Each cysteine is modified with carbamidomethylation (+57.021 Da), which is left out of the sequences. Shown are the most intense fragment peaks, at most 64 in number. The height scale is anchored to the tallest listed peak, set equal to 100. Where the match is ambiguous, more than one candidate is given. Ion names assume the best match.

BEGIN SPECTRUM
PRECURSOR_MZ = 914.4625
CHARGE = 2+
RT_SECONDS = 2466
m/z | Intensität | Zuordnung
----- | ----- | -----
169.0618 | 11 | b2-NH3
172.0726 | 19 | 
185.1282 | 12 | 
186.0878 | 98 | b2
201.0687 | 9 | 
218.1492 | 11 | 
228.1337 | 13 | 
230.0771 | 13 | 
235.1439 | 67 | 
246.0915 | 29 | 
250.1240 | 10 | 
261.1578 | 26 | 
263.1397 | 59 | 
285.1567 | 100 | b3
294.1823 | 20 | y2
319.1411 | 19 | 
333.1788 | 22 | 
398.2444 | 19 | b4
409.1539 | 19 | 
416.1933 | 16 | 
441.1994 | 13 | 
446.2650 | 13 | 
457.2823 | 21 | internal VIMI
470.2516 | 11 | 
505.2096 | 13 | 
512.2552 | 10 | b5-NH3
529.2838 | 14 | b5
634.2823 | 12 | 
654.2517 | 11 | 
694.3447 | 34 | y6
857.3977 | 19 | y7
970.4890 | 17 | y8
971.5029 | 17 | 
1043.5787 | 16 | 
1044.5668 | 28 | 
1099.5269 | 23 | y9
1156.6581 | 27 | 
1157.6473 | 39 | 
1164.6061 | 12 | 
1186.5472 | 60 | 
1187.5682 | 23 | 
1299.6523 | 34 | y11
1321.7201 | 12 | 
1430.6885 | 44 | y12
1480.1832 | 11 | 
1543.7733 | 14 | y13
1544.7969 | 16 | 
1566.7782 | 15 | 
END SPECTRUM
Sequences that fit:
- ANVIMISELYGEDVFK (prob. 99%)
Calculated monoisotopic mass: 1826.9124 Da; Explained intensity: 41%; Cleavages seen: 9 of 15; Neutral mass: 1826.910 Da; Order taken from the database: A1-N2, I6-S7, G11-V14, F15-K16

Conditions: Experimental condition: organism: Plasmodium falciparum; strain: NF54; extract: streptavidin pull-down of biotinylated proteins; method: nanoLC-MS/MS Orbitrap Exploris 480 DDA positive mode. Cleavage enzyme: trypsin. Fragmentation was carried out by HCD.